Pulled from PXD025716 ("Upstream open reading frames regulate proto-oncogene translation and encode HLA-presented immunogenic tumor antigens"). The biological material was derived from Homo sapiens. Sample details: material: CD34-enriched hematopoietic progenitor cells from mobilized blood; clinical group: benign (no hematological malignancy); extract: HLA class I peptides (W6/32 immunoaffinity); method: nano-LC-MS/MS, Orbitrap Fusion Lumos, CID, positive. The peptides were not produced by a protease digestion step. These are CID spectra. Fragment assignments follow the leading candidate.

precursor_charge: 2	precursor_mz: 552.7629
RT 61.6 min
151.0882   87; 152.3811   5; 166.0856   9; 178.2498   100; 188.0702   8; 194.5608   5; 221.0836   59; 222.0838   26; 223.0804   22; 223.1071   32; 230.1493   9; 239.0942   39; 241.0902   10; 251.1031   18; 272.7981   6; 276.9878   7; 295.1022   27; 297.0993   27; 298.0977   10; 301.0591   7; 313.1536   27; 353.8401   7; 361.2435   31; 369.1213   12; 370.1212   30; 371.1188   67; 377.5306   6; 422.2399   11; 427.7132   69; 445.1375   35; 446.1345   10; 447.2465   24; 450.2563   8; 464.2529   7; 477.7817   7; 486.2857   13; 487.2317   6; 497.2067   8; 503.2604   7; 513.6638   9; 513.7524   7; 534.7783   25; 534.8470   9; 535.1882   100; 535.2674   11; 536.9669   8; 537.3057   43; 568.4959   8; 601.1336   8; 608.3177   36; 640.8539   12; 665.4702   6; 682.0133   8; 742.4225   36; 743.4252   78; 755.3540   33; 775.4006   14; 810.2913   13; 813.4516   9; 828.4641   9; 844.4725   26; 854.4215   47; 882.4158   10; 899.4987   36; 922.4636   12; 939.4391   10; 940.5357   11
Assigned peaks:
166.0856: y1 +F
223.1071: y2 +G
422.2399: y4 +KA
608.3177: y5 +W
755.3540: y6 +M(ox)
854.4215: y7 +V
427.7132: y7²⁺
251.1031: b2 +SY
497.2067: b4 +VM(ox)
882.4158: b7 +WKA
939.4391: b8 +G
Sequence: SYVM(ox)WKAGF, probability 0.99
Precursor error: +0.2 ppm
Bond coverage: 6 of 8
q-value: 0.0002
Order not shown by the fragments: S1-Y2, K6-A7